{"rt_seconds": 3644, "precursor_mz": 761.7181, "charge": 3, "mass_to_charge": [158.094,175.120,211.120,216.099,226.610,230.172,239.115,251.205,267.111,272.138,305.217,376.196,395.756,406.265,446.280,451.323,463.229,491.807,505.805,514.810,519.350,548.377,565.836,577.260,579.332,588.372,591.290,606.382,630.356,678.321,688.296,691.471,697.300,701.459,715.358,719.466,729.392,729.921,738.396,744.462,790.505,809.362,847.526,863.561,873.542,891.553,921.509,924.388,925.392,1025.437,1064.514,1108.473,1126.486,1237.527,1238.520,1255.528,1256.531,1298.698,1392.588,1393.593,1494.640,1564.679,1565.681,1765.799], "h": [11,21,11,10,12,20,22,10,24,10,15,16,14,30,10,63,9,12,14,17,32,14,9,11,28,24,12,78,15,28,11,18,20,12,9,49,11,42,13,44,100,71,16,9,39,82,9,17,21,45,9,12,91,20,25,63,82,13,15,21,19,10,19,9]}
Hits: {"[+304.2071]-TISLATHETTDMSQSSGGR": 0.99}
Mods: a TMTpro tag on the N-terminus; Monoisotopic mass: 2282.1133 Da; Explained intensity: 74%; Bonds covered: 16 of 18; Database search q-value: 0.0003; Organism: Mus musculus; Measured neutral mass: 2282.132 Da
Fragment matches: 790.505 b5 | 1126.486 y11 | 891.553 b6 | 1256.531 y12 13C | 606.382 b3 | 809.362 y8 | 1255.528 y12 | 719.466 b4 | 1025.437 y10 | 873.542 b6-H2O | 519.350 b2 | 406.265 b1 | 579.332 b8 2+ | 678.321 y7 | 1238.520 y12-H2O 13C | 267.111 HE internal | 588.372 b3-H2O | 239.115 TH internal | 175.120 y1 | 1393.593 y13 13C | 1237.527 y12-H2O | 1565.681 y15 13C | 691.471 a4 | 924.388 y9 | 514.810 b7 2+ | 376.196 y4 | 305.217 intact tag | 1392.588 y13 | 505.805 b7-H2O 2+ | 1108.473 y11-H2O | 591.290 y6 | 701.459 b4-H2O | 158.094 y1-NH3 | 211.120 TH-CO internal | 1564.679 y15 | 272.138 y3-NH3 | 216.099 SQ internal | 863.561 a6 | 463.229 y5

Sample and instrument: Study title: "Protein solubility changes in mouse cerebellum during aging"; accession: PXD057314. Species sampled: Mus musculus. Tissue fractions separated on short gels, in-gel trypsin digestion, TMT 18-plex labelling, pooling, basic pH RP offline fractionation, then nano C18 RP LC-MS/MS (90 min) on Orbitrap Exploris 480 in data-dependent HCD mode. The sample: run type: fraction series; material: cerebellum; fraction: 64. Protein digestion was performed with trypsin. Instrument: Orbitrap Exploris 480 (fragmentation by HCD).